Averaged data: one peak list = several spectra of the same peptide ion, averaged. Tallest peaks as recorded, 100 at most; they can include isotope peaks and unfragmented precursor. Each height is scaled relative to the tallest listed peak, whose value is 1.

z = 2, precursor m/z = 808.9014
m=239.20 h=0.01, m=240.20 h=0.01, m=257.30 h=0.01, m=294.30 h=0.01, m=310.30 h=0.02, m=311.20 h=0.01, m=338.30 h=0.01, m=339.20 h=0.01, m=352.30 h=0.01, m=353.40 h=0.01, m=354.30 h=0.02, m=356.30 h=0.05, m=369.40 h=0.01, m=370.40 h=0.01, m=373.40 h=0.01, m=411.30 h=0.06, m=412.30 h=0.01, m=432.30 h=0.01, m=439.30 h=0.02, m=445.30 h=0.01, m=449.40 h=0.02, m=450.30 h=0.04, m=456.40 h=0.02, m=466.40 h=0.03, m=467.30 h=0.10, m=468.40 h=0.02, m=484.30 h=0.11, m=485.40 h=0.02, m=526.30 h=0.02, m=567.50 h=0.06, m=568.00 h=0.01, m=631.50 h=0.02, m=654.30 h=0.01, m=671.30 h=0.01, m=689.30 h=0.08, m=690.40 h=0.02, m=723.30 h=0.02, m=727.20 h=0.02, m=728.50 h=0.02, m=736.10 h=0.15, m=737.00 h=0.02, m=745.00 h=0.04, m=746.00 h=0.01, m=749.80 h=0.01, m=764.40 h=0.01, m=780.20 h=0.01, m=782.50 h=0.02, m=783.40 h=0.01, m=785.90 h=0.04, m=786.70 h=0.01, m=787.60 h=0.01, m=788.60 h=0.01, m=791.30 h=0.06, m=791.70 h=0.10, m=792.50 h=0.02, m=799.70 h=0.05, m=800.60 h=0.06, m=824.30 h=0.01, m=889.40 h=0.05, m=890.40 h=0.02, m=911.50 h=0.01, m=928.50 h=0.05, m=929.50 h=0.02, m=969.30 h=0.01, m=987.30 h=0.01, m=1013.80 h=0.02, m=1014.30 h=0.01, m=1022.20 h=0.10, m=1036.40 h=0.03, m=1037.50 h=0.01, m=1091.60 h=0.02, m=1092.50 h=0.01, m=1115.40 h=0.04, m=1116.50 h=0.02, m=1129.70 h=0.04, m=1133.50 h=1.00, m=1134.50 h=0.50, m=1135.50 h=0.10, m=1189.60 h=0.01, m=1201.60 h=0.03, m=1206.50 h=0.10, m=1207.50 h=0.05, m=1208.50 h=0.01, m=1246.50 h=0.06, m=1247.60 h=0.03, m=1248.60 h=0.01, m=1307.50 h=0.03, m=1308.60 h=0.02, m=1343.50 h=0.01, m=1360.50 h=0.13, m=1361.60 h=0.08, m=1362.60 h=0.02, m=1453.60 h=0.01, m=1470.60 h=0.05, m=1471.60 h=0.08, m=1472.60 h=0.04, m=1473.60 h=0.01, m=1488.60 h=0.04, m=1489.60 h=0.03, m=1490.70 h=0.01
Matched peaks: b3-NH3+ = 354.30, y3+ = 411.30, y3+ 13C = 412.30, a4+ = 456.40, b4-H2O+ = 466.40, b4-NH3+ = 467.30, b4-NH3+ 13C = 468.40, b4+ = 484.30, b4+ 13C = 485.40, y4+ = 526.30, y9++ = 567.50, y5+ = 689.30, y5+ 13C = 690.40, b6+ = 728.50, b12++ or y12-H2O++ = 736.10, y12++ = 745.00, y7+ = 889.40, y7+ 13C = 890.40, b8+ = 928.50, b8+ 13C = 929.50, y8+ = 1036.40, y8+ 13C = 1037.50, y9-H2O+ = 1115.40, y9+ = 1133.50, y9+ 13C = 1134.50, b10+ = 1206.50, b10+ 13C = 1207.50, y10+ = 1246.50, y10+ 13C = 1247.60, b11+ = 1307.50, b11+ 13C = 1308.60, y11+ = 1360.50, y11+ 13C = 1361.60, y12-NH3+ = 1471.60, y12-NH3+ 13C = 1472.60, y12+ = 1488.60, y12+ 13C = 1489.60
Best match: KQNIPFAEYDTYK [99%]
Mods: none | Calculated mass: 1615.7882 Da | Cleavages seen: 10 of 12 | Order not shown by the fragments: A7-E8, Y12-K13

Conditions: Sample origin: Gallus gallus. Note that fragmentation was by CID. Expect fragment mass errors of up to 0.5 m/z.